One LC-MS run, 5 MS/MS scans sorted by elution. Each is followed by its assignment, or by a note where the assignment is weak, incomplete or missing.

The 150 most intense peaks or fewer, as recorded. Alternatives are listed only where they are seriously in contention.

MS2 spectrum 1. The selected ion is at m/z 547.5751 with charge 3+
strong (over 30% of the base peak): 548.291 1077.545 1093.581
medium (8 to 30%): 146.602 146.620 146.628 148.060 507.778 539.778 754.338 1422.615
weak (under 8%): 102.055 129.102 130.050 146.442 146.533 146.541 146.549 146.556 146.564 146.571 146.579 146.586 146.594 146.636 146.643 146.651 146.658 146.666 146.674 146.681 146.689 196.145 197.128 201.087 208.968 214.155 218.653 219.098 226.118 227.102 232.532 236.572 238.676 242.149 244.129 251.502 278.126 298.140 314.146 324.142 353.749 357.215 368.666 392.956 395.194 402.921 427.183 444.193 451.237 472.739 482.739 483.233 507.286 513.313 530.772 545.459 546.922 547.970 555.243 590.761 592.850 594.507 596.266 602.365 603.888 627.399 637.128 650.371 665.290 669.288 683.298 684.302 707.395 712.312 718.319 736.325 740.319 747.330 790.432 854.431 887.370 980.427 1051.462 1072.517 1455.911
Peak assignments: none made
First choice: unassigned
Precursor neutral mass: 1639.703 Da

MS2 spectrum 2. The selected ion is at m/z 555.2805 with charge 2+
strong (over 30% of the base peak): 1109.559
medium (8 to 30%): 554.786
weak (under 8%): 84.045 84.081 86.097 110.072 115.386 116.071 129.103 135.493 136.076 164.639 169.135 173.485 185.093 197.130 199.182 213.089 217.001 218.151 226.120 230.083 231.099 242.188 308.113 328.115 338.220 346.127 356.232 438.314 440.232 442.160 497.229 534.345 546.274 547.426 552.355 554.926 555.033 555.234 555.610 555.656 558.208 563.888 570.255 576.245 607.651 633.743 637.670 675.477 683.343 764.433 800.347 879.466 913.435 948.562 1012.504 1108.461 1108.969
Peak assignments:
  231.099 y2
  346.127 y3
  558.208 y5
  800.347 y7
  913.435 y8
  1012.504 y9
  197.130 b2
  438.314 b4
  552.355 b5
  764.433 b7
  879.466 b8
  440.232 b8++
  213.089 y2-H2O
  328.115 y3-H2O
  534.345 b5-H2O
  169.135 a2
  546.274 prec-H2O++
  1109.559 prec
  356.232 int LKN
  442.160 int NPDD
  84.081 imm(K-NH3)
  86.097 imm(L/I)
First choice: PVLKNPDDPD
Confidence: fairly high, 95%
Precursor neutral mass: 1108.546 Da

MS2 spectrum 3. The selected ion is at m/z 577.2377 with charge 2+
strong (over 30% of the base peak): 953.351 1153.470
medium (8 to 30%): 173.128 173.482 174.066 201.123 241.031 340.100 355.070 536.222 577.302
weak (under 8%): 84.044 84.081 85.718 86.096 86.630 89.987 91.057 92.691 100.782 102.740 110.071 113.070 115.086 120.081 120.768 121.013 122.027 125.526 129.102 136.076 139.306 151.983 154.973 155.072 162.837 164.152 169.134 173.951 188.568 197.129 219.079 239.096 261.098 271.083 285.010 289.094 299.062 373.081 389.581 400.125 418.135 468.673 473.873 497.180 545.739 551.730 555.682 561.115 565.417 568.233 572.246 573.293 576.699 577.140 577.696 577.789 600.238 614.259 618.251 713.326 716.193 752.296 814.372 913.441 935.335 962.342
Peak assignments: none made
First choice: no peptide assigned
Precursor neutral mass: 1152.461 Da

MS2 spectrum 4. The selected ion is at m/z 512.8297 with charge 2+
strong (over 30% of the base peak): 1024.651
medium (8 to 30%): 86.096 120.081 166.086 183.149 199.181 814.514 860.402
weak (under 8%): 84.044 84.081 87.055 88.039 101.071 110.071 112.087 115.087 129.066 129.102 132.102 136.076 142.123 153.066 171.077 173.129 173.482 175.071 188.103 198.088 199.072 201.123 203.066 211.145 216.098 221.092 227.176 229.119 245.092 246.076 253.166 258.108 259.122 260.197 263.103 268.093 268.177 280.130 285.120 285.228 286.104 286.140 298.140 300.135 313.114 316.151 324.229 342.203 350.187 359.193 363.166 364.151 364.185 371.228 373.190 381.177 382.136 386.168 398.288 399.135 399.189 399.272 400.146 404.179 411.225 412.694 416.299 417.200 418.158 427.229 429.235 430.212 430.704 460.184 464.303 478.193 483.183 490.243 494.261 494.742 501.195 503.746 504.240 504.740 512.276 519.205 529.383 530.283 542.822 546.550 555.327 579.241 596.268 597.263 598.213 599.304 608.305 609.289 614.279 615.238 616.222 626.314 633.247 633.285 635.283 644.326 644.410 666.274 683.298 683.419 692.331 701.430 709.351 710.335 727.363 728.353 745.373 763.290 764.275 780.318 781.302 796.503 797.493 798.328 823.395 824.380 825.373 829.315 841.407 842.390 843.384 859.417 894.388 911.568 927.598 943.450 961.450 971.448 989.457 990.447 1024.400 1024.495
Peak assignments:
  132.102 y1
  260.197 y2
  416.299 y3
  529.383 y4
  644.410 y5
  701.430 y6
  814.514 y7
  927.598 y8
  464.303 y8++
  211.145 b2
  324.229 b3
  398.288 y3-H2O
  399.272 y3-NH3
  683.419 y6-H2O
  796.503 y7-H2O
  797.493 y7-NH3
  183.149 a2
  1024.651 prec
  286.140 int LGD
  84.081 imm(K-NH3)
  86.096 imm(L/I)
  88.039 imm(D)
  112.087 imm(R-NH3)
First choice: PLLGDLRKL
Confidence: fairly high, 95%
Precursor neutral mass: 1023.645 Da
Probably mixed in: LLDSTNTNF, 2+, precursor 512.75. Ions: y1 166.086, b2 227.176, y2 280.130, b3 342.203, y3 381.177, b4 429.235, b5 530.283, y5 596.268, b6 644.326, y6 683.298, b7 745.373, y7 798.328, b8 859.417

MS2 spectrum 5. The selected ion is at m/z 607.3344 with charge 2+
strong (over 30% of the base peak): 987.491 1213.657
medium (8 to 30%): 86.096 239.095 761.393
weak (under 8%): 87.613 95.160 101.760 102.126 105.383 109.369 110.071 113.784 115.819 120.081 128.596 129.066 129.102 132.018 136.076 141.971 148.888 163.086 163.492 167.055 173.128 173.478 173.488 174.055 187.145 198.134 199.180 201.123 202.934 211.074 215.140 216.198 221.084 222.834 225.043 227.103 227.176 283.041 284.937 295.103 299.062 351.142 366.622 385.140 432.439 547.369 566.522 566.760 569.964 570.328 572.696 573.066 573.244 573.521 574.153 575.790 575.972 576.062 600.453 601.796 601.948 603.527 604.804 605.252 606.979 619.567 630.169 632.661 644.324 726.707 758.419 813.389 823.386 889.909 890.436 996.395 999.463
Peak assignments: none made
First choice: unassigned
Precursor neutral mass: 1212.654 Da

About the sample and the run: The sample was obtained from Homo sapiens. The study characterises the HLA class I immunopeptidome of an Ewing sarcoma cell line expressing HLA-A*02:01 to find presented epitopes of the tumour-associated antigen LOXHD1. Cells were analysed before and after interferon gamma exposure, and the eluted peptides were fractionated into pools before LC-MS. Conditions of this sample: run type: fraction series; strain: SK-N-MC expressing HLA-A*02:01; material: cells; health: Ewing sarcoma; treatment: untreated; extract: HLA class I peptides (bb7.2 immunoprecipitation); fraction: 7. Which protease was used? None; the peptides were measured undigested. The spectra were recorded on Orbitrap Fusion.